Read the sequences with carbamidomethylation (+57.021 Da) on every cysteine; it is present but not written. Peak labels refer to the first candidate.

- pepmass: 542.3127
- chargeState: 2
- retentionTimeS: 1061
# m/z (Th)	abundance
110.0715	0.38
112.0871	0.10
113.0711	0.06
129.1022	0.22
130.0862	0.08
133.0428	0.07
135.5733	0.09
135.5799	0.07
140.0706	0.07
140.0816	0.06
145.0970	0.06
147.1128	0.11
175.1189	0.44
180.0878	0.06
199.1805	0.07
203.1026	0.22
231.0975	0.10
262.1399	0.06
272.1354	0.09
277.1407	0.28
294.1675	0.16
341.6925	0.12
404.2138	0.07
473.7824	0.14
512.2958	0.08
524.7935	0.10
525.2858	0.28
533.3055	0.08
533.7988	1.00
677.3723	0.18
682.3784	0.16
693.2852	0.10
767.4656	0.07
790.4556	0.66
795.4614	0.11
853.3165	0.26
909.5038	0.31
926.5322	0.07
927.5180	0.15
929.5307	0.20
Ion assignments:
175.1189 y1 +R
677.3723 y5
790.4556 y6 +L
473.7824 y7^2+ +R
294.1675 b2 +HR
682.3784 b5 +LFQ
341.6925 b5^2+
795.4614 b6 +L
909.5038 b7 +N
272.1354 y2-NH3
512.2958 y4-H2O
929.5307 y7-NH3
277.1407 b2-NH3
767.4656 a6
533.3055 prec-H2O^2+
533.7988 prec-NH3^2+
110.0715 imm(H)
112.0871 imm(R-NH3)
Rank 1: HRLFQLNR (99%)
Elemental formula: C48H78N18O11
Precursor error: +1.0 ppm
Intensity explained: 65%
Bond coverage: 6 of 7
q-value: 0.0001
Taxon: Homo sapiens
Measured neutral mass: 1082.611 Da

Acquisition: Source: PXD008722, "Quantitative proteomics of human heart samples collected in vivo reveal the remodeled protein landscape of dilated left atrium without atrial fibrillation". Taxonomy: Homo sapiens. Protease used: trypsin. Precursors were fragmented using HCD; instrument: Q Exactive.